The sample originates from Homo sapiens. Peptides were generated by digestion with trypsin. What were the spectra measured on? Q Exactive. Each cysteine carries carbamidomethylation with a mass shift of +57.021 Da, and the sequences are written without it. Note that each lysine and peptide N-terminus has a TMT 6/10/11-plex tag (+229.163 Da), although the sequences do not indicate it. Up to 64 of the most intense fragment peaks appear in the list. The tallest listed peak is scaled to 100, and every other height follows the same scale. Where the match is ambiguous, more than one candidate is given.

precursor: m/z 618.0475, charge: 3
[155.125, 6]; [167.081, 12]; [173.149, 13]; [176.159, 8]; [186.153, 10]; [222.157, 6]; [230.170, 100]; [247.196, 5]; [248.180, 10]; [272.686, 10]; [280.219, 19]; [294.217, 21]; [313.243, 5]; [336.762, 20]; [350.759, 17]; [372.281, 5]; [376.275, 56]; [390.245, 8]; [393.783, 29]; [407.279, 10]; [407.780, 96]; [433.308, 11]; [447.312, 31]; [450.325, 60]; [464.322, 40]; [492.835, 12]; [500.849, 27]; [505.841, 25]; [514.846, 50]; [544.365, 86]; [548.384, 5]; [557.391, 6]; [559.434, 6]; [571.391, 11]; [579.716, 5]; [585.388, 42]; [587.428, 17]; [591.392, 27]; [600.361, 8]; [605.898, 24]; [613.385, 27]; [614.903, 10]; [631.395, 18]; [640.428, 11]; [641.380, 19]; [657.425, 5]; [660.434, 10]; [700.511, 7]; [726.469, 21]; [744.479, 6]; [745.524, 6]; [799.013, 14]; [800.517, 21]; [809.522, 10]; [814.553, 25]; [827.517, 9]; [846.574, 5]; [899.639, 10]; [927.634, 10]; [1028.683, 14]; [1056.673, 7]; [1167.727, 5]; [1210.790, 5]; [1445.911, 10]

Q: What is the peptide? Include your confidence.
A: KLNLTLS(+79.97)PAK
Reliability: fairly high

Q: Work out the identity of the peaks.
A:
ion	m/z
cleaved tag	230.170
y3 2+	272.686
b1 2+	294.217
b2 2+	350.759
y1	376.275
b3 2+	407.780
y2	447.312
b4 2+	464.322
b5-H2O 2+	505.841
b5 2+	514.846
y3	544.365
a1	559.434
b6 2+	571.391
parent-H3PO4 3+	585.388
b1	587.428
b7-H3PO4 2+	605.898
y4-H3PO4	613.385
b2	700.511
y5-H3PO4	726.469
b3	814.553
y6-H3PO4	827.517
a4	899.639
b4	927.634
b5	1028.683
y9-H3PO4	1167.727
b7-H3PO4	1210.790

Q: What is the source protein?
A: CASP8-associated protein 2 (CASP8AP2, Q9UKL3), residues 561 to 570.

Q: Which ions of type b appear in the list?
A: b1, b2, b3, b4, b5 and b6.

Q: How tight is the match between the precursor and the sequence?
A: The m/z calculates to 618.0474, so the error is +0.2 ppm.

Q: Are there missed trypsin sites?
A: The missed-cleavage count is 1, with no cut after K1.